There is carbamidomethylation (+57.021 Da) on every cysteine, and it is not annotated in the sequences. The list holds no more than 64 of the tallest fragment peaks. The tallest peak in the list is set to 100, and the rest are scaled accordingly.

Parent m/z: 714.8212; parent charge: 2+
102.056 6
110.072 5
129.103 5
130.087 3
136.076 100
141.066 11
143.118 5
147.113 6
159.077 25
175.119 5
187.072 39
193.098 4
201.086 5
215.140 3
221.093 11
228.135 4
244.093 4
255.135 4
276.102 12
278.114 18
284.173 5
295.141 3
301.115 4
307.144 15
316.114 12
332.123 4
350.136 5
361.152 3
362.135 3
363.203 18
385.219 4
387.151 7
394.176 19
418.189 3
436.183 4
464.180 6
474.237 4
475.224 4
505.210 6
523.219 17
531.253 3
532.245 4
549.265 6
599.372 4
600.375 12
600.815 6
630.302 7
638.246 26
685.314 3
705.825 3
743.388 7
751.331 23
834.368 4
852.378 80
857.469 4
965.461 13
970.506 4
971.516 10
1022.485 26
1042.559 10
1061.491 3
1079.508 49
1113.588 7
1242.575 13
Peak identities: 147.113 y1 | 307.144 y2 | 394.176 y3 | 523.219 y4 | 638.246 y5 | 751.331 y6 | 852.378 y7 | 965.461 y8 | 1022.485 y9 | 1079.508 y10 | 1242.575 y11 | 187.072 b2 | 350.136 b3 | 464.180 b5 | 129.103 y1-H2O | 130.087 y1-NH3 | 505.210 y4-H2O | 834.368 y7-H2O | 1061.491 y10-H2O | 531.253 y10-H2O++ | 332.123 b3-H2O | 159.077 a2 | 436.183 a5 | 193.098 int(YG-CO) | 215.140 int(IT) | 221.093 int(YG) | 228.135 int(GGI) | 278.114 int(YGG) | 102.056 immonium E | 136.076 immonium Y
Sequence: GEYGGITLDESCK
Confidence in the match: 0.99
Other candidates: n/a
Mods: only the fixed ones | Calculated mass: 1427.6239 Da | Bond coverage: 11 of 12 | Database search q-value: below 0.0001 | Observed mass: 1427.628 Da
Probable co-eluting peptide: DAEAANLINMTHK (2+, m/z 714.35): 284.173 y2 | 316.114 b3 | 385.219 y3 | 387.151 b4 | 630.302 y5 | 685.314 b7 | 743.388 y6

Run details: Protein cleavage by trypsin. Fragmented by HCD.